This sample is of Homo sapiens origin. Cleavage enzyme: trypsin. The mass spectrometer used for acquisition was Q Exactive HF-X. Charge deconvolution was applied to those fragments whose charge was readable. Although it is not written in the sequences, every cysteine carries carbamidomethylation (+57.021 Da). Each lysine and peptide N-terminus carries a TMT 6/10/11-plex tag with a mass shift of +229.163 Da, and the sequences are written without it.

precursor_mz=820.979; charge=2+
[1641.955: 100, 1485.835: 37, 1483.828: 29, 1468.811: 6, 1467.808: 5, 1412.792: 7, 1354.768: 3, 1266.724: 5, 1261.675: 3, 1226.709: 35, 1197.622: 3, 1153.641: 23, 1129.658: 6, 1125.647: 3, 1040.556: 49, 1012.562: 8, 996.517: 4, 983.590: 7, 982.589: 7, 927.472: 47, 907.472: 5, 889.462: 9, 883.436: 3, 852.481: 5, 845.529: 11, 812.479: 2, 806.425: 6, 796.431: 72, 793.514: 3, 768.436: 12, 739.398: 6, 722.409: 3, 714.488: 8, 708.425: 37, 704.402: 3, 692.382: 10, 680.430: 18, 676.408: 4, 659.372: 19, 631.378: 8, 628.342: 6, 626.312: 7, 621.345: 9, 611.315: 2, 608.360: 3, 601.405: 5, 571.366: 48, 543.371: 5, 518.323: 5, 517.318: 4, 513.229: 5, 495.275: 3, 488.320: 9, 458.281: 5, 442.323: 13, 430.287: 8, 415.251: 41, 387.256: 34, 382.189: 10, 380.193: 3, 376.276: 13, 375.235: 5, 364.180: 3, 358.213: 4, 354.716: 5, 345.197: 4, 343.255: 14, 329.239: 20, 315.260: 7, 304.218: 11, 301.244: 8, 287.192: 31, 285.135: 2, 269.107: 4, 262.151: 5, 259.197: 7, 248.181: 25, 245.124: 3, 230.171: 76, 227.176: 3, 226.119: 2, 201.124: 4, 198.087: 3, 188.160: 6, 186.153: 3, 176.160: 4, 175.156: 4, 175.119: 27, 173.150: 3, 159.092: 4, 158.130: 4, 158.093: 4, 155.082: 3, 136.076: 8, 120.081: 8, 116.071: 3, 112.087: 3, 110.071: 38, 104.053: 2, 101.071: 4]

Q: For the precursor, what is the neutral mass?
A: The value is 1639.943 Da, the product of (m/z − 1.00728) and 2.

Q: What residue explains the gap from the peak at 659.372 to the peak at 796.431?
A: Gap 137.059: histidine (H), residue mass 137.059.

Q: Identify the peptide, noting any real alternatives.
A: GQPFHMLLLLSR
Certainty: firm

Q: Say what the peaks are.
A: 101.07 Q immonium, 104.05 M immonium, 110.07 H immonium, 112.09 R-NH3 immonium, 120.08 F immonium, 158.09 y1-NH3, 175.12 y1, 201.12 internal LS, 226.12 internal QP, 227.18 internal LL, 230.17 cleaved tag, 245.12 y2-NH3, 259.20 a1, 262.15 y2, 269.11 internal HM, 285.14 internal FH, 287.19 b1, 358.21 y3-NH3, 375.24 y3, 382.19 internal PFH, 387.26 a2, 415.25 b2, 488.32 y4, 495.28 b3-NH3, 513.23 internal PFHM, 601.41 y5, 626.31 internal PFHML, 631.38 a4, 659.37 b4, 714.49 y6, 739.40 internal PFHMLL, 768.44 a5, 796.43 b5, 845.53 y7, 927.47 b6, 982.59 y8, 983.59 y8 13C, 1012.56 a7, 1040.56 b7, 1125.65 a8, 1129.66 y9, 1153.64 b8, 1226.71 y10, 1266.72 b9, 1354.77 y11

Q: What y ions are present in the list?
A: y1, y2, y3, y4, y5, y6, y7, y8, y9, y10 and y11.

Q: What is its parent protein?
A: Protein-glutamine gamma-glutamyltransferase K (TGM1, P22735), residues 144 to 155.

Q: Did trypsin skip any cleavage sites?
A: No.

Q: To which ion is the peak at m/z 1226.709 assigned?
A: The signal at m/z 1226.709 corresponds to y10, namely the last 10 residues (PFHMLLLLSR), charge 1+.